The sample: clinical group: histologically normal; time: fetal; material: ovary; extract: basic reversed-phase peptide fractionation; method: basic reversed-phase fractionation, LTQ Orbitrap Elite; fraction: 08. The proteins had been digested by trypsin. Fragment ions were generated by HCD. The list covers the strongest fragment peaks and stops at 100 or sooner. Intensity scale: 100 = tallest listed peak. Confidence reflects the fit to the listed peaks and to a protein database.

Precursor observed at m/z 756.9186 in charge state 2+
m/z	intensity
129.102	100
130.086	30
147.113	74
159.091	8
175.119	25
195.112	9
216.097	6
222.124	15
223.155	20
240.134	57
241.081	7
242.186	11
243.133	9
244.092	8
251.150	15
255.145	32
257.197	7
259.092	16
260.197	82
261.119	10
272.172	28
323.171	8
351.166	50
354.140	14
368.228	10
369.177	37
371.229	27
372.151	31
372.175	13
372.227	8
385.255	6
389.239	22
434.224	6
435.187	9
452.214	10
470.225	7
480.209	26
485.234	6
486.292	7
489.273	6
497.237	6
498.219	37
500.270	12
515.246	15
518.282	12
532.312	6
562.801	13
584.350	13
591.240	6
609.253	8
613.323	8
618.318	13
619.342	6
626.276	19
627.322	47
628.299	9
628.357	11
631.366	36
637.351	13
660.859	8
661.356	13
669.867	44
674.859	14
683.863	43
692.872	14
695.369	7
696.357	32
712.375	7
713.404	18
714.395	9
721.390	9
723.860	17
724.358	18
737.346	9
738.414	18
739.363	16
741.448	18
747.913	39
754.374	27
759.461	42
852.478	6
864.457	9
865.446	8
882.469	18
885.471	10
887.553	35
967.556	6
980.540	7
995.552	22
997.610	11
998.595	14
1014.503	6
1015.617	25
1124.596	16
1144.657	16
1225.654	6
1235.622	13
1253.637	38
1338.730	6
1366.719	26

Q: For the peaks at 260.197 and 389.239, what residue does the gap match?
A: Peak-to-peak difference 129.042; matches glutamate (E), residue mass 129.043.

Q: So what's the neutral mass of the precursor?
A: Result 1511.823 Da; calc: (m/z − 1.00728) × 2.

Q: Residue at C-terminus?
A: Lysine, K.

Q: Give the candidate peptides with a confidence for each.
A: (pyro)-QKEEQKKLEELK
Confidence: very high, 99%

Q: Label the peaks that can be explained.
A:
147.113 y(1)
260.197 y(2)
389.239 y(3)
518.282 y(4)
631.366 y(5)
759.461 y(6)
887.553 y(7)
1015.617 y(8)
1144.657 y(9)
637.351 y(10) 2+
240.134 b(2)
369.177 b(3)
498.219 b(4)
626.276 b(5)
754.374 b(6)
882.469 b(7)
995.552 b(8)
1124.596 b(9)
562.801 b(9) 2+
1253.637 b(10)
627.322 b(10) 2+
1366.719 b(11)
683.863 b(11) 2+
129.102 y(1)-H2O
130.086 y(1)-NH3
242.186 y(2)-H2O
371.229 y(3)-H2O
500.270 y(4)-H2O
741.448 y(6)-H2O
997.610 y(8)-H2O
998.595 y(8)-NH3
222.124 b(2)-H2O
351.166 b(3)-H2O
480.209 b(4)-H2O
609.253 b(5)-NH3
737.346 b(6)-NH3
864.457 b(7)-H2O
865.446 b(7)-NH3
489.273 b(8)-H2O 2+
1235.622 b(10)-H2O
618.318 b(10)-H2O 2+
674.859 b(11)-H2O 2+
470.225 a(4)
967.556 a(8)
1338.730 a(11)
747.913 parent-H2O 2+
241.081 int(EE-H2O)
243.133 int(LE)
257.197 int(KK)
259.092 int(EE)
372.175 int(LEE)
385.255 int(QKK)
515.246 int(KEEQ)

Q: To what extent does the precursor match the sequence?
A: Error +2.1 ppm vs. calculated m/z 756.9170.

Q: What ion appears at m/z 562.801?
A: Identity of m/z 562.801: b(9) 2+ - the first 9 residues (QKEEQKKLE), charge 2+.

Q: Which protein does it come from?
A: Translation machinery-associated protein 7 (TMA7, Q9Y2S6), residues 33 to 44.